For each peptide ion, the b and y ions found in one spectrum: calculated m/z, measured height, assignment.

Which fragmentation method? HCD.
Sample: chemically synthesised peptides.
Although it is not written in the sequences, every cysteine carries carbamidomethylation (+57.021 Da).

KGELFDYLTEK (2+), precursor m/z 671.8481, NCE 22
147.113 ... 816 y1; 186.124 ... 275 b2;
276.155 ... 576 y2; 315.166 ... 360 b3;
377.203 ... 672 y3; 427.208 ... 16 b7^2+;
428.250 ... 449 b4; 483.750 ... 27 b8^2+;
490.287 ... 125 y4; 534.274 ... 96 b9^2+;
575.319 ... 209 b5; 598.795 ... 23 b10^2+;
607.801 ... 19 y10^2+; 653.350 ... 999 y5;
690.346 ... 976 b6; 768.377 ... 222 y6;
853.409 ... 110 b7; 915.446 ... 332 y7;
966.493 ... 264 b8; 1028.530 ... 233 y8;
1067.541 ... 210 b9; 1157.573 ... 129 y9;
1196.583 ... 353 b10; 1214.594 ... 951 y10

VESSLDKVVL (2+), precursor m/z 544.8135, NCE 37
132.102 ... 301 y1; 229.118 ... 999 b2;
231.170 ... 149 y2; 316.150 ... 175 b3;
403.182 ... 465 b4; 458.334 ... 68 y4;
516.266 ... 61 b5; 573.361 ... 73 y5;
686.445 ... 33 y6; 759.388 ... 337 b7;
773.477 ... 31 y7; 858.457 ... 431 b8;
860.509 ... 65 y8; 989.551 ... 23 y9

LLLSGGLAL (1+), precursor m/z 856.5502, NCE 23
203.139 ... 16 y2; 227.175 ... 37 b2;
340.259 ... 42 b3; 427.292 ... 69 b4;
430.266 ... 71 y5; 484.313 ... 62 b5;
517.298 ... 287 y6; 541.334 ... 426 b6;
630.382 ... 221 y7; 654.419 ... 823 b7;
725.456 ... 999 b8; 743.466 ... 30 y8